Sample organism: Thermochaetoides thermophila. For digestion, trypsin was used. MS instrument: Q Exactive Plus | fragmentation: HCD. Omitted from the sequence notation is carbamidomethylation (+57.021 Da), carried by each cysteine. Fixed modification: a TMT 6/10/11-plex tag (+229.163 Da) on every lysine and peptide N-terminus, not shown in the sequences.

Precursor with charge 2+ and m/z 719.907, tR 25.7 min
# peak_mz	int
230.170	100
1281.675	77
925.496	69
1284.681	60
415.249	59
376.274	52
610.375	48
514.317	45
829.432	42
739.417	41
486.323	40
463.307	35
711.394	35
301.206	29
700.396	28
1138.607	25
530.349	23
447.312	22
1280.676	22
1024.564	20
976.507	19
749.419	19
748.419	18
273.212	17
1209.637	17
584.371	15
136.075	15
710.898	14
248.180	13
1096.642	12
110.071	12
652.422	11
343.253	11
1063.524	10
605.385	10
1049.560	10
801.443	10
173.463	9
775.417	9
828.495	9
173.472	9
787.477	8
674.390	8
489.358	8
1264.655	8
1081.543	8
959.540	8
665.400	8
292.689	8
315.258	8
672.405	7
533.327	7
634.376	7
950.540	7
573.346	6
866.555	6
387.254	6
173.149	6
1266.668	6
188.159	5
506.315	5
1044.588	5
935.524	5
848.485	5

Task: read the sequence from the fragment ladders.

The uncharged mass of the precursor at m/z 719.907 (2+) is 1437.799 Da.

Series: y; read from: C-terminus; start: water plus a proton (19.018):
y1 376.274: +357.256 = K(+229.16)
y2 463.307: +87.033 = S
y3 610.375: +147.068 = F
y4 739.417: +129.042 = E
y5 925.496: +186.079 = W
y6 1024.564: +99.068 = V
y7 1138.607: +114.043 = N
Delta mass, final y ion to intact peptide (MH+): 300.20 = A with the terminal +229.16

b-ion series, N-terminus onward, starting at 1.007 (a proton):
b1 301.206: +300.199 = A with the terminal +229.16
b2 415.249: +114.043 = N
b3 514.317: +99.068 = V
b4 700.396: +186.079 = W
b5 829.432: +129.036 = E
b6 976.507: +147.075 = F
From the final b ion to the whole peptide (MH+ minus water): 444.29 = a gap (could be K(+229.16) + S, in either order)

So the match is ANVWEFSK, and its mass works out to 1437.802 Da.

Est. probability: 0.99
Peaks accounted for: 376.274 y1, 463.307 y2, 610.375 y3, 739.417 y4, 925.496 y5, 1024.564 y6, 1138.607 y7, 301.206 b1, 415.249 b2, 514.317 b3, 700.396 b4, 829.432 b5, 976.507 b6, 273.212 a1, 387.254 a2, 486.323 a3, 672.405 a4, 801.443 a5, 710.898 prec-H2O++, 711.394 prec-NH3++, 230.170 intact tag
Likely interfering peptide: GFVTNVSNYNPFHAK, 3+, precursor 718.39. Ions: 447.312 y2, 533.327 b3, 584.371 y3, 634.376 b4, 748.419 b5, 828.495 y5